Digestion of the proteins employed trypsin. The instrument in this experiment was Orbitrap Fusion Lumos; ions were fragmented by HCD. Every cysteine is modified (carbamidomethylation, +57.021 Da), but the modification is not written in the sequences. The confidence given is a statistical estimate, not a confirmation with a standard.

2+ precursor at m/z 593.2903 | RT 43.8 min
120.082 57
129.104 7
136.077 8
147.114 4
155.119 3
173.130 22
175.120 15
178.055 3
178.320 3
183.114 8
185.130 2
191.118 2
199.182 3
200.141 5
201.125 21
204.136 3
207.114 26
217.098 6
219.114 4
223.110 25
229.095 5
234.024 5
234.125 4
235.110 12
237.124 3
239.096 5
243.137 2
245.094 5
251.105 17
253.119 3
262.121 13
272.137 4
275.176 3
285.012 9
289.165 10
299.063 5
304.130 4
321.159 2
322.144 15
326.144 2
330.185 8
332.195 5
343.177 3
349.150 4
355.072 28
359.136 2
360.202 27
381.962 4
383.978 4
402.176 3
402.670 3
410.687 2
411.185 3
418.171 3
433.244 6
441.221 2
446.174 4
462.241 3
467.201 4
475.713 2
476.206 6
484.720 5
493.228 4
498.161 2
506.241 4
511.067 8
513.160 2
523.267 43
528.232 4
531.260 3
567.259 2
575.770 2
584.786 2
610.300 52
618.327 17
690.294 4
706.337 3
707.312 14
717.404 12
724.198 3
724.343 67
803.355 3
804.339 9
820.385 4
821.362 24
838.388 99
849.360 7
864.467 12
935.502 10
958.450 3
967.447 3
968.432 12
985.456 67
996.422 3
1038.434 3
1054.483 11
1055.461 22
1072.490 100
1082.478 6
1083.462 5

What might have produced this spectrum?
ISFNNSYANR (very strong)

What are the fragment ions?
y1 175.120
y2 289.165
y3 360.202
y4 523.267
y5 610.300
y6 724.343
y7 838.388
y8 985.456
y8++ 493.228
y9 1072.490
b2 201.125
b4 462.241
y2-NH3 272.137
y3-NH3 343.177
y4-NH3 506.241
y6-H2O 706.337
y6-NH3 707.312
y7-H2O 820.385
y7-NH3 821.362
y7-NH3++ 411.185
y8-H2O 967.447
y8-NH3 968.432
y8-NH3++ 484.720
y9-H2O 1054.483
y9-NH3 1055.461
y9-NH3++ 528.232
b2-H2O 183.114
b3-H2O 330.185
a2 173.130
int SF-CO 207.114
int SF-H2O 217.098
int SY-CO 223.110
int NN 229.095
int FN-CO 234.125
int SF 235.110
int SY 251.105
int FN 262.121
int SYA-H2O 304.130
int SYA 322.144
imm. F 120.082
imm. Y 136.077